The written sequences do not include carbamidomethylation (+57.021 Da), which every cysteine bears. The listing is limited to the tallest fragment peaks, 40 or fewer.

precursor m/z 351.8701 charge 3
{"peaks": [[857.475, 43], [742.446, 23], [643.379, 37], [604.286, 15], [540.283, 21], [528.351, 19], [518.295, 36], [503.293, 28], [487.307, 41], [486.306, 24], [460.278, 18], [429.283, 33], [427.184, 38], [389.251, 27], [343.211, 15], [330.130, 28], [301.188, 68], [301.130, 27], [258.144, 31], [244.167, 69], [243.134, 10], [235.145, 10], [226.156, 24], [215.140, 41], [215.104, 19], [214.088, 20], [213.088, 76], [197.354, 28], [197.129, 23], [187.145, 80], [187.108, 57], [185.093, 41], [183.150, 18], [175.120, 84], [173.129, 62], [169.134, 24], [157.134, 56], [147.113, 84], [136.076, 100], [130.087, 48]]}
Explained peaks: 147.113: y_1; 244.167: y_2; 301.188: y_3; 130.087: y_1-NH3; 857.475: y_8; 427.184: internal PDVD; 643.379: y_6; 429.283: y_4; 330.130: internal DVD; 226.156: y_2-H2O; 169.134: a_2; 742.446: y_7; 197.129: b_2; 528.351: y_5
Hits:
  VPDVDVKGPK: 99%
Modifications: none
Monoisotopic mass: 1052.5866 Da
Precursor mass error: +1.8 ppm
Bonds covered: 8 of 9
From protein: AHNAK nucleoprotein (AHNAK, A0A3Q2HJF2)
Taxon: Equus caballus
Order taken from the database: V1-P2

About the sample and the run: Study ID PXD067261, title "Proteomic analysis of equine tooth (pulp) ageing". Taxon: Equus caballus. Sample conditions: material: dental pulp of cheek tooth; extract: guanidine hydrochloride extract. Digestion protease: trypsin. The instrument was Q Exactive HF.